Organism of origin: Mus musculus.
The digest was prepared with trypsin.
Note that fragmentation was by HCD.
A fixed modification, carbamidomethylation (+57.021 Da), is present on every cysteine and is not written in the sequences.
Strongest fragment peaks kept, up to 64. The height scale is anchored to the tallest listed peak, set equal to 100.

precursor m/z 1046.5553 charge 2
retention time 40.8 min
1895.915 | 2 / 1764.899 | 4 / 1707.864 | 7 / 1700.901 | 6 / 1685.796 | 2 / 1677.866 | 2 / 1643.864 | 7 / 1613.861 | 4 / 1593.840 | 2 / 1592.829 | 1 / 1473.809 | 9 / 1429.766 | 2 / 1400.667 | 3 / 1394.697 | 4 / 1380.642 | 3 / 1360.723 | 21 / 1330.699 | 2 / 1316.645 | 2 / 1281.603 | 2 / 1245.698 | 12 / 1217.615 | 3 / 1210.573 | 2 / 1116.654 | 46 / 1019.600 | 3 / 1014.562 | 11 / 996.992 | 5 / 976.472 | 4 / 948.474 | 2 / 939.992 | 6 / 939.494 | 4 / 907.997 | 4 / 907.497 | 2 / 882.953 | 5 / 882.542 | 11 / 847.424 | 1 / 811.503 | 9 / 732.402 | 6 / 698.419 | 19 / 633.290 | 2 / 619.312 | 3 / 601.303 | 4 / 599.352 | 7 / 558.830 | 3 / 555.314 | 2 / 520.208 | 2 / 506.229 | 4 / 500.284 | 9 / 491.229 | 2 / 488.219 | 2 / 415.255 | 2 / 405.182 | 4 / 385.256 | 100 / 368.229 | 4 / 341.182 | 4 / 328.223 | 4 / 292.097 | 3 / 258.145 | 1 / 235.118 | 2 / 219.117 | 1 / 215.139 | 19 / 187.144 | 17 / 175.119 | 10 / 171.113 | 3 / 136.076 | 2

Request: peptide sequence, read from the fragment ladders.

The precursor sits at m/z 1046.5553 with charge 2+, so the neutral mass is 2091.096 Da.

y ladder as read from the C-terminus, with water plus a proton (19.018) as the base:
y1 175.119: +156.101 = R
y3 385.256: +210.137 = a mass that would fit L/I + P
y4 500.284: +115.028 = D
y5 599.352: +99.068 = V
y6 698.419: +99.067 = V
y7 811.503: +113.084 = L/I
y8 882.542: +71.039 = A
y9 1019.600: +137.058 = H
y10 1116.654: +97.054 = P
y11 1245.698: +129.044 = E
y12 1360.723: +115.025 = D
y13 1473.809: +113.086 = L/I
y15 1677.866: +204.057 = a mass that would fit G + M(+15.99)
y16 1764.899: +87.033 = S
Beyond the last y ion, up to the whole peptide (MH+): 327.20 = residues not identified by this step

b ions: N-terminus first, starting mass one proton (1.007):
b2 215.139: +214.132 = a mass that would fit L/I + T
b3 328.223: +113.084 = L/I
b4 415.255: +87.032 = S
b6 619.312: +204.057 = a mass that would fit G + M(+15.99)
b7 732.402: +113.090 = L/I
b8 847.424: +115.022 = D
b9 976.472: +129.048 = E
b11 1210.573: +234.101 = a mass that would fit A + Y, or F + S, or H + P
b13 1394.697: +184.124 = a mass that would fit A + L/I
b15 1592.829: +198.132 = a gap consistent with V + V
b16 1707.864: +115.035 = D
Final b -> MH+ less water: 366.23 = residues not identified by this step

The steps fix <214.132>LS<204.057>LDEPHALVVD<210.137>R, where a mass stands for residues that they leave open. Mass does not tell L from I, so L stands for either.

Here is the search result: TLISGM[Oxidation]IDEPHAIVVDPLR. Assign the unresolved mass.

The gap of 214.132 is TL, calculated 214.132.
The gap of 204.057 is GM[Oxidation], calculated 204.057.
The gap of 210.137 is PL, calculated 210.137.
Whole peptide: calculated 2091.103 Da, measured 2091.096.

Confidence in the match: confident
Annotation: 175.119: y1 | 187.144: a2 | 215.139: b2 | 235.118: int. PH | 258.145: int. ISG | 292.097: int. SGM[Oxidation] | 328.223: b3 | 368.229: y3-NH3 | 385.256: y3 | 405.182: int. ISGM[Oxidation] | 415.255: b4 | 500.284: y4 | 555.314: b6-CH4SO | 558.830: y10^2 | 599.352: y5 | 601.303: b6-H2O | 619.312: b6 | 698.419: y6 | 732.402: b7 | 811.503: y7 | 847.424: b8 | 882.542: y8 | 882.953: y16^2 | 907.497: y17-CH4SO^2 | 939.494: y17^2 | 939.992: y17^2 isotope | 948.474: a9 | 976.472: b9 | 1014.562: prec-CH4SO^2 | 1019.600: y9 | 1116.654: y10 | 1210.573: b11 | 1217.615: b12-CH4SO | 1245.698: y11 | 1330.699: b13-CH4SO | 1360.723: y12 | 1394.697: b13 | 1429.766: b14-CH4SO | 1473.809: y13 | 1592.829: b15 | 1593.840: b15 isotope | 1613.861: y15-CH4SO | 1643.864: b16-CH4SO | 1677.866: y15 | 1700.901: y16-CH4SO | 1707.864: b16 | 1764.899: y16